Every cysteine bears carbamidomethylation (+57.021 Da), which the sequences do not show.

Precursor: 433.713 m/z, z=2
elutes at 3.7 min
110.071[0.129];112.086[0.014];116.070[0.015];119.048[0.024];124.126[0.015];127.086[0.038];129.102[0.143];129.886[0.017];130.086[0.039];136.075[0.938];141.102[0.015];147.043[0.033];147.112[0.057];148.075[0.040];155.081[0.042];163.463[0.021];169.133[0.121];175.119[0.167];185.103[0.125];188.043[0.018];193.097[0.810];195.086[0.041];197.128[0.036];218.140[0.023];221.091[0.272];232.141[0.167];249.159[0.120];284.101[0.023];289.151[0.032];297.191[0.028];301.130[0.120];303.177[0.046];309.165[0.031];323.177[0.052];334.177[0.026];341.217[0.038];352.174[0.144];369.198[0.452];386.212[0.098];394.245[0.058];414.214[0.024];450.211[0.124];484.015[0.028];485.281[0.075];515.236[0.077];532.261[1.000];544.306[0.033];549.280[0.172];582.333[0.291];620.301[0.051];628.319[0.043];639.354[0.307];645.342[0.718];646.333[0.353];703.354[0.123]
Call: YGPVM[+15.9949]QR
Confidence: 99%
Molecular formula: C37H59N11O11S
Theoretical neutral mass: 865.4116 Da
Bonds covered: 6 of 6
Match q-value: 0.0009
Measured neutral mass: 865.411 Da
Residues the ladder does not order: none
Identified fragments: Imm-R-NH3 112.086 | int GP-CO 127.086 | Imm-Y 136.075 | int GP 155.081 | int PV-CO 169.133 | y1 175.119 | a2 193.097 | int PV 197.128 | b2 221.091 | y2 303.177 | y3-CH4SO 386.212 | y3 450.211 | y4-CH4SO 485.281 | y4 549.280 | y5-CH4SO 582.333 | y6-CH4SO 639.354 | y5 646.333 | y6 703.354

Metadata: Proteins were proteolysed with trypsin. MS/MS acquired on Orbitrap Fusion Lumos.